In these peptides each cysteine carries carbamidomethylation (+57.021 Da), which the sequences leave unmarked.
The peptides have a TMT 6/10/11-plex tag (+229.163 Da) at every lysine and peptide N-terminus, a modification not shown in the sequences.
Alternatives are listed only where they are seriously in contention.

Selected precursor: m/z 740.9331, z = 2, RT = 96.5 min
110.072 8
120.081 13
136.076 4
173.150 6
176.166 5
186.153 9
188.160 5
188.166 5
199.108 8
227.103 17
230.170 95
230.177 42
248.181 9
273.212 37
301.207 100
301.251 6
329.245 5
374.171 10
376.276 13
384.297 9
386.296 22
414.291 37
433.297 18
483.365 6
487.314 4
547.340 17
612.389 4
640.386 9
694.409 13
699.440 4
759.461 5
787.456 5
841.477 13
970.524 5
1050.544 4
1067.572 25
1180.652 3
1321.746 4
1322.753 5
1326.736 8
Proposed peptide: ALPEFFNGK
Confidence in the match: confident, 99%
Theoretical neutral mass: 1479.8491 Da
Intensity explained: 77%
Observed mass: 1479.852 Da
Residues whose order the peaks leave open: none
Interpreted peaks: 301.207: b1, 230.170: whole tag, 273.212: a1, 414.291: b2, 1067.572: y7, 386.296: a2, 433.297: y2, 547.340: y3, 227.103: int. PE, 694.409: y4, 120.081: Imm-F, 841.477: y5, 376.276: y1, 374.171: int. PEF, 640.386: b4, 199.108: int. PE-28, 970.524: y6, 759.461: a5, 787.456: b5, 1050.544: y7-17, 612.389: a4, 1180.652: y8

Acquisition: Derived from Homo sapiens. Experimental condition: run type: fraction series; material: cells; fraction: 6. Proteins were digested with trypsin. The instrument in this experiment was Q Exactive HF; ions were fragmented by HCD.